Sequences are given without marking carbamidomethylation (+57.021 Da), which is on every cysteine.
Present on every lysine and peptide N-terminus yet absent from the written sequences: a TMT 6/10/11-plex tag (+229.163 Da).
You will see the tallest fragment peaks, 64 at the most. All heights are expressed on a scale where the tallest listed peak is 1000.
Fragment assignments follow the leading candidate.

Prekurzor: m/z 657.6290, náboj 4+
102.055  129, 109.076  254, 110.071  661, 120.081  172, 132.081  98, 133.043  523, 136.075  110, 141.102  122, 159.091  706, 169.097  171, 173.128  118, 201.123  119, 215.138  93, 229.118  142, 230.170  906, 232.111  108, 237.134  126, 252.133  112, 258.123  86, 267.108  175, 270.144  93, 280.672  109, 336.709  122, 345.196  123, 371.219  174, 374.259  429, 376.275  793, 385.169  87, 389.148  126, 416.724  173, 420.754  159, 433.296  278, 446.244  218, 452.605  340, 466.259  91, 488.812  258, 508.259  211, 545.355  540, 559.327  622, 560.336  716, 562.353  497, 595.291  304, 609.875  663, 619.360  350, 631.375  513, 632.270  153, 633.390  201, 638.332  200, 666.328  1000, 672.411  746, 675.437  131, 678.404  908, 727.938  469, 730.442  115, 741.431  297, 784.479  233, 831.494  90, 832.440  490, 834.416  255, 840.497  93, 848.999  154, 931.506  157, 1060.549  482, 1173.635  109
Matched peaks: 376.275 y1, 433.296 y2, 619.360 y4, 488.812 y5++, 545.355 y6++, 609.875 y7++, 678.404 y8++, 452.605 y8+++, 727.938 y9++, 784.479 y10++, 848.999 y11++, 345.196 b1, 446.244 b2, 559.327 b3, 672.411 b4, 832.440 b5, 931.506 b6, 1060.549 b7, 1173.635 b8, 201.123 int(VE-CO), 215.138 int(TL), 229.118 int(VE), 237.134 int(VH), 267.108 int(HE), 389.148 int(CVE), 102.055 Imm-E, 110.071 Imm-H, 133.043 Imm-C(cam), 230.170 intact tag
Top candidate: DTLLCVEIVHELKGEGK, probability 99%
Mods: only the fixed ones
Chemical formula: C108[13C]12H202N25[15N]3O34S
Precursor mass error: -3.9 ppm
Backbone bonds with an ion: 15 of 16
Protein: Cap-specific mRNA (nucleoside-2'-O-)-methyltransferase 1 (Cmtr1, Q9DBC3)
Protein positions: 633-649
Species: Mus musculus
Precursor neutral mass: 2626.487 Da
Stretches of unproven order: G14-E15

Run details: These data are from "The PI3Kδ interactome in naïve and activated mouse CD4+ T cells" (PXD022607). Origin (species): Mus musculus. Recorded for this sample: material: CD4+ T cell blasts; extract: streptavidin affinity purification; mixed: p110δ-AviTag vs control pull-down, unstimulated vs TCR-stimulated. The proteins underwent trypsin digestion. Tandem mass spectra were obtained on Q Exactive Plus by means of HCD fragmentation.